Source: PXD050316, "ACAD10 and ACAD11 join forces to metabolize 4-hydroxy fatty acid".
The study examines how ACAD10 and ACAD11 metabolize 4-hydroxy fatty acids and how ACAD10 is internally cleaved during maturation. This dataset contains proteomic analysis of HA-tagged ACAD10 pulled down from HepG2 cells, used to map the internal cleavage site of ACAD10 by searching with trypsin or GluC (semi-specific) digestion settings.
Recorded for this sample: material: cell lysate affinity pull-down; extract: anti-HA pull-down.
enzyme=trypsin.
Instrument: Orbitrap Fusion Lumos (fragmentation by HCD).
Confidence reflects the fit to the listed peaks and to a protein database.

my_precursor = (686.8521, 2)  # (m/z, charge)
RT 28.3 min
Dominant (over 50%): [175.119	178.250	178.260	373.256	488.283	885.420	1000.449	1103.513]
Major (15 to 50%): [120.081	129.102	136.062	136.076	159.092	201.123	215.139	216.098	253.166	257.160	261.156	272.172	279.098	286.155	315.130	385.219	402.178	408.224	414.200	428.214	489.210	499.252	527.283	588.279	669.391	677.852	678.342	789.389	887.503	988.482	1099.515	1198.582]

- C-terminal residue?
  Arginine, written R.

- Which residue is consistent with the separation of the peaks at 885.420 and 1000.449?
  Gap: 115.029 | Match: aspartate (D) | Residue mass: 115.027

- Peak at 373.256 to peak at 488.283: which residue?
  Between the peaks lies a gap of 115.027, matching aspartate (D), for which the residue mass is 115.027.

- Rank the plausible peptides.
  IRDQAWDDVVR
Confidence in the match: near certain, 99%
Could also be: none in contention

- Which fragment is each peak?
  - y(1), 175.12
- y(3), 373.26
- y(4), 488.28
- y(6), 789.39
- y(8), 988.48
- y(9), 1103.51
- b(3), 385.22
- b(7), 885.42
- b(8), 1000.45
- b(9), 1099.52
- b(10), 1198.58
- y(2)-NH3, 257.16
- b(2)-NH3, 253.17
- p-H2O(2+), 677.85
- p-NH3(2+), 678.34
- internal-DQA, 315.13
- imm W, 159.09

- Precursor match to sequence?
  A theoretical m/z of 686.8520 puts the error at +0.1 ppm.

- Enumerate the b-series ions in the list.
  b3, b7, b8, b9 and b10.

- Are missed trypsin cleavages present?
  Missed cleavage count: 1; located after R2.